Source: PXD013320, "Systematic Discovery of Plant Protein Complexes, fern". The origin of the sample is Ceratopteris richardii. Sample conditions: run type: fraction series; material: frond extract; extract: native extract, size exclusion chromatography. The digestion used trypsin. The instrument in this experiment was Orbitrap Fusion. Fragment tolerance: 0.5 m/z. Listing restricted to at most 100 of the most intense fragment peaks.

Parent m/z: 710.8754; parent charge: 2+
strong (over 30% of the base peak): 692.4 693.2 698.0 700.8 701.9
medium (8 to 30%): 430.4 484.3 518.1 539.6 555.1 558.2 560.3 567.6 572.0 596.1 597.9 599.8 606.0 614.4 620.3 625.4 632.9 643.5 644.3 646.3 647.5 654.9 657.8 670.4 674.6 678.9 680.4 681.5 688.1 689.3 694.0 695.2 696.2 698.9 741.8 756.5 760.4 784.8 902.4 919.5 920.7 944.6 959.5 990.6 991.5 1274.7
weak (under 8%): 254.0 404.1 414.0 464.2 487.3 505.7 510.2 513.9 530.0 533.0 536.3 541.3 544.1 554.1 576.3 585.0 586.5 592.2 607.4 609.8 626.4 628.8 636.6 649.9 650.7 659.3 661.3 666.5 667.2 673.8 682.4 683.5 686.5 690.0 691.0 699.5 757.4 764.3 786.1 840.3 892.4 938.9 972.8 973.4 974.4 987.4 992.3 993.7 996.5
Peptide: ETAEAYLGRPVSK
Confidence: confident, 99%
Elemental formula: C62H101N17O21 | Precursor mass error: +0.3 ppm | Share of listed intensity explained: 25% | Bonds covered: 8 of 12 | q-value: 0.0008
Assignments: 430.4: y4 | 586.5: y5 | 756.5: y7 | 919.5: y8 | 990.6: y9 | 560.3: y10^2+ | 596.1: y11^2+ | 646.3: y12^2+ | 991.5: b9 | 484.3: b5-H2O | 760.4: b7-H2O | 973.4: b9-H2O | 1274.7: b12 or y12-NH3 | 701.9: precursor-H2O^2+ | 757.4: y7 13C | 920.7: y8 13C | 992.3: b9 13C